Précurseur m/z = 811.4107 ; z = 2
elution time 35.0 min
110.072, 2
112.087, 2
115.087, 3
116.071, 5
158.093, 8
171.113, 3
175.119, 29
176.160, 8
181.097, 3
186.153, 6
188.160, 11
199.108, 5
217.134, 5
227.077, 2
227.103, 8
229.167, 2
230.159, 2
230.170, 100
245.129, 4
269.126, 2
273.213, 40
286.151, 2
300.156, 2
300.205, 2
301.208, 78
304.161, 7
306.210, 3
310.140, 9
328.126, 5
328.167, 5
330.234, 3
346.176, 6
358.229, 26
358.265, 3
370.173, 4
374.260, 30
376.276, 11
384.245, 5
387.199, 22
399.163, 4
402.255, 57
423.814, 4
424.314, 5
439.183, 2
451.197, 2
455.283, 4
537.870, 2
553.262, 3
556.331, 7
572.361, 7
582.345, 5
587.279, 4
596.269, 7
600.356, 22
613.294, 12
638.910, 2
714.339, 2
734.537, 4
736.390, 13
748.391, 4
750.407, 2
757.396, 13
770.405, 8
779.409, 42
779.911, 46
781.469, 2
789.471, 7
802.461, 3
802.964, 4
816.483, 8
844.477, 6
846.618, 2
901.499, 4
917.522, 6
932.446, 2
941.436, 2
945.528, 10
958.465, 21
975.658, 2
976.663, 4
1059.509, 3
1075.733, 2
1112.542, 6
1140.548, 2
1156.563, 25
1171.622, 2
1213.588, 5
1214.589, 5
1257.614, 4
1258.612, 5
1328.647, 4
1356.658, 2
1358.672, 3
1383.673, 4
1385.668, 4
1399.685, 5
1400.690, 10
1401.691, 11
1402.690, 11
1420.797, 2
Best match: (+229.16)-ATPTPFTPEM(+15.99)ER (99%)
PTMs: a TMT 6/10/11-plex tag on the N-terminus and oxidation on M10; Precursor error: +3.0 ppm; Matched intensity: 65%; Taxon: Mus musculus; Measured neutral mass: 1620.807 Da
Interpreted peaks:
| m/z | ion |
|---|---|
| 112.087 | immonium R-NH3 |
| 158.093 | y1-NH3 |
| 175.119 | y1 |
| 230.170 | intact tag |
| 273.213 | a1 |
| 286.151 | y2-H2O |
| 300.156 | int. TPT |
| 301.208 | b1 |
| 304.161 | y2 |
| 328.167 | int. TPF-H2O |
| 346.176 | int. TPF |
| 374.260 | a2 |
| 384.245 | b2-H2O |
| 387.199 | y3-CH4SO |
| 402.255 | b2 |
| 451.197 | y3 |
| 572.361 | a4 |
| 582.345 | b4-H2O |
| 600.356 | b4 |
| 613.294 | y5-CH4SO |
| 714.339 | y6-CH4SO |
| 779.409 | p-CH4SO²⁺ |
| 779.911 | p-CH4SO²⁺+i |
| 816.483 | a6 |
| 844.477 | b6 |
| 945.528 | b7 |
| 958.465 | y8-CH4SO |
| 1059.509 | y9-CH4SO |
| 1156.563 | y10-CH4SO |
| 1171.622 | b9 |
| 1257.614 | y11-CH4SO |
| 1258.612 | y11-CH4SO+i |

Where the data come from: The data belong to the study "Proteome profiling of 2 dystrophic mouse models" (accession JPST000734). The sample under study is from Mus musculus. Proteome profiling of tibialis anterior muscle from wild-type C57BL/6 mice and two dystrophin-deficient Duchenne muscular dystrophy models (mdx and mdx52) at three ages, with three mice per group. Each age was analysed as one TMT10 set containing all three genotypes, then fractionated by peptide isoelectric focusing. Sample details: strain: C57BL/6 background; material: tibialis anterior muscle; health: mixed: healthy and Duchenne muscular dystrophy models; time: 80 weeks of age; multiplexed genotypes: wild type, mdx, mdx52 (3 mice each); fraction: IEF fraction 57. Enzymatic digestion was performed using trypsin. Instrument: Q Exactive, HCD.